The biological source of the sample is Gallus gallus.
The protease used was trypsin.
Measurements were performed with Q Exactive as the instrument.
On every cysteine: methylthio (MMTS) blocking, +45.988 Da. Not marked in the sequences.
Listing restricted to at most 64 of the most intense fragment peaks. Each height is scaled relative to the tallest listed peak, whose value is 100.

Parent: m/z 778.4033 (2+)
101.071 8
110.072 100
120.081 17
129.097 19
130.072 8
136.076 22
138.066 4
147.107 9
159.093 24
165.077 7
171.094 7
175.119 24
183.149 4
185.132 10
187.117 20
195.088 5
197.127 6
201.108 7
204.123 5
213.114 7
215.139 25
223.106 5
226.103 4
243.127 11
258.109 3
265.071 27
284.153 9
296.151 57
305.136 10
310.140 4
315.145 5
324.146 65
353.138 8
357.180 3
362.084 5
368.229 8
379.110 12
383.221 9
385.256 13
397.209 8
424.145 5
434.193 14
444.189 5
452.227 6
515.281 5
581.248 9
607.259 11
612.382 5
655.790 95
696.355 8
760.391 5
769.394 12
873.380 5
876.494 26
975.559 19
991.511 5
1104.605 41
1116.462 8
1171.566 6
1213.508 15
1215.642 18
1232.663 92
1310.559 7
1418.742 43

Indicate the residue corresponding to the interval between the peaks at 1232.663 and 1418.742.
Gap of 186.079 observed, consistent with residue mass 186.079 for tryptophan (W).

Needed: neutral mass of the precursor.
Using (m/z − 1.00728) × 2, the mass is 1554.792 Da.

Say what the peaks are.
* 175.119 = y1 +R
* 385.256 = y3 +PI
* 612.382 = y5 +NL
* 876.494 = y7 +TY
* 975.559 = y8 +V
* 1104.605 = y9 +E
* 1232.663 = y10 +Q
* 1418.742 = y11 +W
* 324.146 = b2 +HW
* 581.248 = b4 +QE
* 368.229 = y3-NH3
* 1215.642 = y10-NH3
* 434.193 = b3-H2O
* 296.151 = a2
* 769.394 = p-H2O^2
* 258.109 = int(QE)
* 315.145 = int(WQ)
* 357.180 = int(QEV)
* 444.189 = int(WQE)
* 101.071 = Imm-Q
* 110.072 = Imm-H
* 136.076 = Imm-Y
* 159.093 = Imm-W

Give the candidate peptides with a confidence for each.
1. HWQEVTYNLPIR - confident

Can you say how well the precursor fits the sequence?
The error is -1.5 ppm, given a calculated m/z of 778.4044.